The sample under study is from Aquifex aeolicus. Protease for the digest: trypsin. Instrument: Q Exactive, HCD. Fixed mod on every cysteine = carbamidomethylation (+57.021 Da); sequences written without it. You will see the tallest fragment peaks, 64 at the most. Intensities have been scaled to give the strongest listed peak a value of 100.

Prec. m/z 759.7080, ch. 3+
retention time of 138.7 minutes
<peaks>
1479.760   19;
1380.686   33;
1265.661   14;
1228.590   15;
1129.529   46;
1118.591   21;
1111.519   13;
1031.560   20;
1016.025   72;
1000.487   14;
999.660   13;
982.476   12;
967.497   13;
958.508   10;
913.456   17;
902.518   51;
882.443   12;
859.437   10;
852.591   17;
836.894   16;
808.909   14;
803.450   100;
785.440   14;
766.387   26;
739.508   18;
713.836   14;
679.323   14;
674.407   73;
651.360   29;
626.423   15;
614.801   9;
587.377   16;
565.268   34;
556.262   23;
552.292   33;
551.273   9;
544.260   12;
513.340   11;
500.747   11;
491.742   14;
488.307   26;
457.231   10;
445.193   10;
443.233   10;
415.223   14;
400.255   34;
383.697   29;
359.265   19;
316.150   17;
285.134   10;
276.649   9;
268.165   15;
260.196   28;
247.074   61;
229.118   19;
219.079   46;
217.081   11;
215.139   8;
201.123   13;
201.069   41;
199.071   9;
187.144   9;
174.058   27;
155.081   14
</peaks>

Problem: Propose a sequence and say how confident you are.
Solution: MDPGIFHVDFSEVESVEVIK
ID confidence: confident

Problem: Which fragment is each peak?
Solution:
internal PG: 155.081
internal SE-H2O: 199.071
internal EV-CO: 201.123
internal SE: 217.081
a2: 219.079
internal EV: 229.118
b2: 247.074
y2: 260.196
internal PGI: 268.165
internal FH: 285.134
internal SEV: 316.150
y3: 359.265
internal SEVE: 445.193
y4: 488.307
internal PGIFH: 552.292
y5: 587.377
internal PGIFHV: 651.360
y6: 674.407
y7-H2O: 785.440
y7: 803.450
y14++: 808.909
y15++: 882.443
y8: 902.518
y17++: 967.497
y18++: 1016.025
y9: 1031.560
y10: 1118.591
y11: 1265.661
y12: 1380.686
y13: 1479.760

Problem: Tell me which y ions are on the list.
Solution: y2, y3, y4, y5, y6, y7, y8, y9, y10, y11, y12, y13, y14, y15, y17 and y18.

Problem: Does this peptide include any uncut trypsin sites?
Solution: It has none.

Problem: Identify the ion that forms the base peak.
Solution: m/z 803.450 is due to y7, that is, the last 7 residues (ESVEVIK), charge 1+.